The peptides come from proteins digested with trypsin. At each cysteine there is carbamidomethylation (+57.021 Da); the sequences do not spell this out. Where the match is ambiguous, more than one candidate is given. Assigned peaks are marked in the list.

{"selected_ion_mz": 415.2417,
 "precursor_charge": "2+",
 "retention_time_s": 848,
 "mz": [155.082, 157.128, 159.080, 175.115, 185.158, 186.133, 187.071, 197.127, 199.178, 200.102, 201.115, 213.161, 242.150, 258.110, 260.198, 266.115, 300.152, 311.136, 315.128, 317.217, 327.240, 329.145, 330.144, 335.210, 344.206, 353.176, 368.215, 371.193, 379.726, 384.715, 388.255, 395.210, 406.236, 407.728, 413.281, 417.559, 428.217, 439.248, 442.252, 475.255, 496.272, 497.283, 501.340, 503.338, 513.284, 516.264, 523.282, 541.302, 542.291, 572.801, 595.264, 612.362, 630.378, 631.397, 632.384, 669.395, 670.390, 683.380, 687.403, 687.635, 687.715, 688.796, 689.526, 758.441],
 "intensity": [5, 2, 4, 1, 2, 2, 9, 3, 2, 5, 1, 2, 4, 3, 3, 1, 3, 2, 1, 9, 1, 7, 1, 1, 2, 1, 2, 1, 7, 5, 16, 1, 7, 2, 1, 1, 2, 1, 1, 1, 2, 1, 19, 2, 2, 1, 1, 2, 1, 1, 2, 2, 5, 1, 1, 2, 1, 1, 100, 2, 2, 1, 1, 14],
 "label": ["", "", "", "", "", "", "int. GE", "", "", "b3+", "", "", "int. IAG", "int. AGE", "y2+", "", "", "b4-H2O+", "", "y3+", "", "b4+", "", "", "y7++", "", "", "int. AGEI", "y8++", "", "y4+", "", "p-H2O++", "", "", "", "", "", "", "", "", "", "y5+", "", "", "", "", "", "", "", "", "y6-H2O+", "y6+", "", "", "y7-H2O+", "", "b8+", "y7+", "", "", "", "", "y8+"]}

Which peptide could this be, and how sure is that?
  AAGEIAGLK, probability 99%

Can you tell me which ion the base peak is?
The signal at m/z 687.403 corresponds to y7+, namely the last 7 residues (GEIAGLK), charge 1+.

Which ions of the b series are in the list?
b3, b4 and b8.

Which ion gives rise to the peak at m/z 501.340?
Identity of m/z 501.340: y5+ - the last 5 residues (IAGLK), charge 1+.